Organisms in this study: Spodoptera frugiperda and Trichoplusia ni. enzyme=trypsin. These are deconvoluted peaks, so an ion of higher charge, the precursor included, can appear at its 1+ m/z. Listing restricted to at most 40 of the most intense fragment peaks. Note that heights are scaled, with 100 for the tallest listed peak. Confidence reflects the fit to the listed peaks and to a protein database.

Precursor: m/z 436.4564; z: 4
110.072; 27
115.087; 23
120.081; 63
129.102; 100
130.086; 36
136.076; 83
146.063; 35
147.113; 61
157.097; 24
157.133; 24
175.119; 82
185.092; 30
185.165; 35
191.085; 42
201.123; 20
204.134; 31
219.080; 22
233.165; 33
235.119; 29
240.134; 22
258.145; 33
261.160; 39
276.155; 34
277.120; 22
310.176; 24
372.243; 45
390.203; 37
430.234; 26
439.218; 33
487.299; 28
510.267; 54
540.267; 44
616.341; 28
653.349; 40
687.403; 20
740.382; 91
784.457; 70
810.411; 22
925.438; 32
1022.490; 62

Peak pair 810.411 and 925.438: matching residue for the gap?
The distance between the peaks is 115.027, which fits the residue mass of aspartate (D), 115.027.

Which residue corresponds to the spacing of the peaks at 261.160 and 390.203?
Spacing 129.043 -> glutamate (E), residue mass 129.043.

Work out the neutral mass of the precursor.
The expression (m/z − 1.00728) × 4 evaluates to 1741.796 Da.

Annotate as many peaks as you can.
imm. H at 110.072; imm. F at 120.081; y1-H2O at 129.102; y1-NH3 at 130.086; y1 at 147.113; a2 at 233.165; y2-H2O at 258.145; b2 at 261.160; y2 at 276.155; b3 at 390.203; y4 at 510.267; y7 at 810.411; y8 at 925.438; y9 at 1022.490

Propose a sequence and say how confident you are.
IFEMEAPDDGKPHEK [secure, 99%]

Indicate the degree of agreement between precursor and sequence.
-0.9 ppm, based on a calculated m/z of 436.4568.

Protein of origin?
leucine--tRNA ligase (SFRICE_013336, A0A2H1W166, Spodoptera frugiperda), residues 38 to 52; number of other genes with the same peptide: 1.